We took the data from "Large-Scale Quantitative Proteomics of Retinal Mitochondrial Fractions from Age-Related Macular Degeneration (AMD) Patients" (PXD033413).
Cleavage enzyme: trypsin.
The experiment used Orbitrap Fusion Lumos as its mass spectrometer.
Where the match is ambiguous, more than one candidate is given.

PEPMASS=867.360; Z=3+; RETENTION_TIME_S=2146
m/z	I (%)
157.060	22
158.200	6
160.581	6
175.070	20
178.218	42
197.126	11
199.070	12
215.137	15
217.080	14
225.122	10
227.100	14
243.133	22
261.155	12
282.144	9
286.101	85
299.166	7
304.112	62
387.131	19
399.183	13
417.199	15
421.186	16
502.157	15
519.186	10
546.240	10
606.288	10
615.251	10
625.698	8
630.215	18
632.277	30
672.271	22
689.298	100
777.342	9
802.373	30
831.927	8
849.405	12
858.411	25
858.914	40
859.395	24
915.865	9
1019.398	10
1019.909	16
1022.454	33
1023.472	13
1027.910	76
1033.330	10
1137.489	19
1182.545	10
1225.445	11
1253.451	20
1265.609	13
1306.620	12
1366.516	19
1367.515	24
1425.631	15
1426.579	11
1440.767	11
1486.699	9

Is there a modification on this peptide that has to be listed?
Yes. The peptide carries the following: carbamidomethylation on C8, carbamidomethylation on C11 and carbamidomethylation on C20.

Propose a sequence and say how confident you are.
SSELEPEC[Carbamidomethyl]DQC[Carbamidomethyl]KDGYIGPNC[Carbamidomethyl]NK, 0.99

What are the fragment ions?
b2-H2O+ (157.06), b2+ (175.07), SE-H2O internal (199.07), EL-CO internal (215.14), SE internal (217.08), EL-H2O internal (225.12), EP internal (227.10), EL internal (243.13), y2+ (261.16), b3-H2O+ (286.10), b3+ (304.11), PEC[Carbamidomethyl] internal (387.13), b4-H2O+ (399.18), b4+ (417.20), y3+ (421.19), PEC[Carbamidomethyl]D internal (502.16), b5+ (546.24), y5-NH3+ (615.25), PEC[Carbamidomethyl]DQ internal (630.22), y5+ (632.28), y6-NH3+ (672.27), y6+ (689.30), y13++ (777.34), y7+ (802.37), y17-NH3++ (1019.40), y9+ (1022.45), y17++ (1027.91), y10+ (1137.49), y11+ (1265.61), y12+ (1425.63)

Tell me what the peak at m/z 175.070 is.
What appears at m/z 175.070 is b2+, namely the first 2 residues (SS), charge 1+.

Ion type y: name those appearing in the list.
y2, y3, y5, y6, y7, y9, y10, y11, y12, y13 and y17.

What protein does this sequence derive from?
Multiple epidermal growth factor-like domains protein 9 (MEGF9, Q9H1U4), residues 364 to 385.